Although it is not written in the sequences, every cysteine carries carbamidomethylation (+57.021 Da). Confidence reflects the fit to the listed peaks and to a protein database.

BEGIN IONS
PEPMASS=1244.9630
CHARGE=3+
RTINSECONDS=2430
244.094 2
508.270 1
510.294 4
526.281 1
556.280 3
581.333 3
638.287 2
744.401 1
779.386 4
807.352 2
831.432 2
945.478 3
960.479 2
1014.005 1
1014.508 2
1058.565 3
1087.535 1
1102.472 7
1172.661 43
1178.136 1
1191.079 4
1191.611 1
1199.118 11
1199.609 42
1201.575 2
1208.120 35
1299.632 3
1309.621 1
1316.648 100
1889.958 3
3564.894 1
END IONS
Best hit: NDAEKFAEEDKKLKERIDTRNELESYAYSLK (60%)
Peak assignments: 510.29 y4; 581.33 y5 +A; 744.40 y6 +Y; 831.43 y7 +S; 960.48 y8 +E; 1316.65 y11 +NEL; 1299.63 y11-NH3

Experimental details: The sample was taken from Homo sapiens. The technique used to fragment the peptides was HCD.